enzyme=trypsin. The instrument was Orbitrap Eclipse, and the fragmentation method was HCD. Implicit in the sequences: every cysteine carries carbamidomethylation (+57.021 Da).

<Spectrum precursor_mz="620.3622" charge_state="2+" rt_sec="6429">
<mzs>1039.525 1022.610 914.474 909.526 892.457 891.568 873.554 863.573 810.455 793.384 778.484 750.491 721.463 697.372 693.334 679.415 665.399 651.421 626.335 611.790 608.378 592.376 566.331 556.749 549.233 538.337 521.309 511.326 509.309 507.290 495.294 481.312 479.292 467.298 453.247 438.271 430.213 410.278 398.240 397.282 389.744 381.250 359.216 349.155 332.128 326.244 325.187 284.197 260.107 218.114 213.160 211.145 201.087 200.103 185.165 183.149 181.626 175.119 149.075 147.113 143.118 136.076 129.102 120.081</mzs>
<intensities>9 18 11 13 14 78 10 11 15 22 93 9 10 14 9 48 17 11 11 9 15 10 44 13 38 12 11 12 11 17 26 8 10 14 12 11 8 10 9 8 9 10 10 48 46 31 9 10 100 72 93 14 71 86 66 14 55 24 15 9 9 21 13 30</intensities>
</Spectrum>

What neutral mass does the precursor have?
M = (m/z − 1.00728) × 2 = 1238.710 Da.

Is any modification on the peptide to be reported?
No, none to report.

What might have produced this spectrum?
#1 LVLAGGPLGIMQA | 99%

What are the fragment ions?
y2 218.11
y3 349.16
y10 914.47
b2 213.16
b3 326.24
b4 397.28
b6 511.33
b7 608.38
b8 721.46
b9 778.48
b10 891.57
b11 1022.61
y2-H2O 200.10
y2-NH3 201.09
y3-NH3 332.13
b10-H2O 873.55
a2 185.17
a9 750.49
a10 863.57
internal-PL-CO 183.15
internal-PL 211.15
internal-MQ 260.11
internal-VLA 284.20
internal-GGPL 325.19
internal-PLGI 381.25
internal-GIMQ 430.21